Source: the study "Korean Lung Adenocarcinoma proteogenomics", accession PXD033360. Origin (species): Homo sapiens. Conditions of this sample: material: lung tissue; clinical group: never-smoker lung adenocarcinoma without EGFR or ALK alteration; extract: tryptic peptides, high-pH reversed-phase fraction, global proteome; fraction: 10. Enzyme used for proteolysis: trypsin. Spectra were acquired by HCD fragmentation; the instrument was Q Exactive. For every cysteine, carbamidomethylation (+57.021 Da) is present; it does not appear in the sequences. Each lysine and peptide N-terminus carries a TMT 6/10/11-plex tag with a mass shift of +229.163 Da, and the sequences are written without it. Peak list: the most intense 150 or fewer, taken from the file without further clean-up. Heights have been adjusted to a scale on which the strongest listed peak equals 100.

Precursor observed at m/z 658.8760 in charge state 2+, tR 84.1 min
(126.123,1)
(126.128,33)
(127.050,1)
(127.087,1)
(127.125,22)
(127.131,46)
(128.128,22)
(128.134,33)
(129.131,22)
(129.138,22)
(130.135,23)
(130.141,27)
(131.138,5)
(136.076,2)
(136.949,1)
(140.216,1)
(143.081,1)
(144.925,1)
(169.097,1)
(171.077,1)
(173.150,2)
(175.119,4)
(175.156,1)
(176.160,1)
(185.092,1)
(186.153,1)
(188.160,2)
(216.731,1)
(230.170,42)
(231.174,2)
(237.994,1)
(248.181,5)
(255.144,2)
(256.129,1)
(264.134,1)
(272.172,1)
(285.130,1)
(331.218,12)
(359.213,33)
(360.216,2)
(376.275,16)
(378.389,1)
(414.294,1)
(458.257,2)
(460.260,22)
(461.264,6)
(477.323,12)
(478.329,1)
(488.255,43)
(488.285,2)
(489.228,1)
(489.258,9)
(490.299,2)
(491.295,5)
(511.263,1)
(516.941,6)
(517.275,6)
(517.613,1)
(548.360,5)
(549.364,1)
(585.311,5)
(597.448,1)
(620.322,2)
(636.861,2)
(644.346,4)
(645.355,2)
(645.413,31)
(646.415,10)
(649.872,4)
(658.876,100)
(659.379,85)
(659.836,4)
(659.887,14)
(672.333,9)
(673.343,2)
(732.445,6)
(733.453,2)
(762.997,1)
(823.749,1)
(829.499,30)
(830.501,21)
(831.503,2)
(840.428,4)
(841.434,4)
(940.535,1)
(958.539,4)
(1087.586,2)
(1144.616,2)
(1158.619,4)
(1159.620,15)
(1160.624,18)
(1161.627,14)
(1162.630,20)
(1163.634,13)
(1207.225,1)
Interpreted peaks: [(376.28, "y1"), (477.32, "y2"), (548.36, "y3"), (645.41, "y4"), (732.45, "y5"), (829.50, "y6"), (958.54, "y7"), (359.21, "b1"), (488.26, "b2"), (585.31, "b3"), (672.33, "b4"), (840.43, "b6"), (940.54, "y7-H2O"), (331.22, "a1"), (460.26, "a2"), (644.35, "a4"), (649.87, "prec-H2O^2"), (658.88, "prec^2"), (169.10, "int. PA"), (185.09, "int. PS"), (256.13, "int. SPA"), (230.17, "cleaved tag"), (126.12, "reporter ion"), (126.13, "reporter ion"), (127.13, "reporter ion"), (127.13, "reporter ion"), (128.13, "reporter ion"), (128.13, "reporter ion"), (129.13, "reporter ion"), (129.14, "reporter ion"), (130.14, "reporter ion"), (130.14, "reporter ion"), (131.14, "reporter ion"), (231.17, "cleaved tag+i"), (360.22, "b1+i"), (461.26, "a2+i"), (478.33, "y2+i"), (489.26, "b2+i"), (549.36, "y3+i"), (645.36, "a4+i"), (646.42, "y4+i"), (659.38, "prec^2+i"), (733.45, "y5+i"), (830.50, "y6+i"), (831.50, "y6+2i"), (841.43, "b6+i")]
Top hit: EEPSPATK (secure)
Chemical formula: C52[13C]8H99N11[15N]2O19 | Theoretical neutral mass: 1315.7389 Da | Precursor mass error: -1.1 ppm | Share of listed intensity explained: 82% | Bond coverage: 7 of 7 | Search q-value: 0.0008 | Protein match: Disks large-associated protein 4 (DLGAP4, Q9Y2H0) | Location: 680-687 | Protein's organism: Homo sapiens | Order not shown by the fragments: none